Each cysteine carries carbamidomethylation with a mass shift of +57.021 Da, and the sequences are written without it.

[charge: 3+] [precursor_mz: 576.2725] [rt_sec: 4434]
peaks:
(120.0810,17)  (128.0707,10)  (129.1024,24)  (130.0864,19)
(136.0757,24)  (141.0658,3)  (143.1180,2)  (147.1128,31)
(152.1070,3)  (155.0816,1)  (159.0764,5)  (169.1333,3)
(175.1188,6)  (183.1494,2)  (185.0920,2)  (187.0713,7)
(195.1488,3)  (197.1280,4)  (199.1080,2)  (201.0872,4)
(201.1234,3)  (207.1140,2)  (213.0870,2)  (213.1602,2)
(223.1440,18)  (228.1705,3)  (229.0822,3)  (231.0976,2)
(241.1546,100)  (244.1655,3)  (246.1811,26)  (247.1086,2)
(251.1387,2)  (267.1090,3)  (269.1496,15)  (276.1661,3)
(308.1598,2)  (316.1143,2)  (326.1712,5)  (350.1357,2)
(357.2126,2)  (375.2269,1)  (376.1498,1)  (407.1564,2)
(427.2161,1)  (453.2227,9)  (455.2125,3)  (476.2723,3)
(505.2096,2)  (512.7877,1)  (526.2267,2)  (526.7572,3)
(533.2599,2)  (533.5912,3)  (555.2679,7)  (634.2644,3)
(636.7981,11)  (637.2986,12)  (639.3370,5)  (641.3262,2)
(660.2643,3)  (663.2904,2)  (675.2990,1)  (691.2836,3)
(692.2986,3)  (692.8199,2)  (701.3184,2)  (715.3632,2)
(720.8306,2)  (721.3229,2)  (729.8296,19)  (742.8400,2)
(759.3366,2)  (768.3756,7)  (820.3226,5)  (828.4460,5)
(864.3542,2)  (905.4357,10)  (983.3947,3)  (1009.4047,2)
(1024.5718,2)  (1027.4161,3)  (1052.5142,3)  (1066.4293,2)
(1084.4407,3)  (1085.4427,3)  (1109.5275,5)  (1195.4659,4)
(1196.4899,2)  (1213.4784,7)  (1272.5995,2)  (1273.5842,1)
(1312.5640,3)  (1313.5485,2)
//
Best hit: (+26)-ELGEYGFHEYTEVK 80%
Ion assignments:
- 147.11: y1
- 246.18: y2
- 375.23: y3
- 476.27: y4
- 639.34: y5
- 768.38: y6
- 905.44: y7
- 453.22: y7++
- 1052.51: y8
- 526.76: y8++
- 1109.53: y9
- 555.27: y9++
- 1272.60: y10
- 636.80: y10++
- 701.32: y11++
- 729.83: y12++
- 269.15: b2
- 326.17: b3
- 455.21: b4
- 675.30: b6
- 129.10: y1-H2O
- 130.09: y1-NH3
- 228.17: y2-H2O
- 357.21: y3-H2O
- 720.83: y12-H2O++
- 721.32: y12-NH3++
- 251.14: b2-H2O
- 308.16: b3-H2O
- 128.07: a1
- 241.15: a2
- 427.22: a4
- 159.08: internal GE-CO
- 187.07: internal GE
- 213.09: internal TE-H2O
- 231.10: internal TE
- 267.11: internal HE
- 350.14: internal GEY
- 407.16: internal GEYG
- 120.08: immonium F
- 136.08: immonium Y
- 637.30: y10++ 13C

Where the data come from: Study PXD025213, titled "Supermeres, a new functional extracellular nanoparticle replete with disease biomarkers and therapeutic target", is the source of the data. Material from Homo sapiens was analysed. Protein cleavage by trypsin. Instrument = Q Exactive Plus; fragmentation = HCD.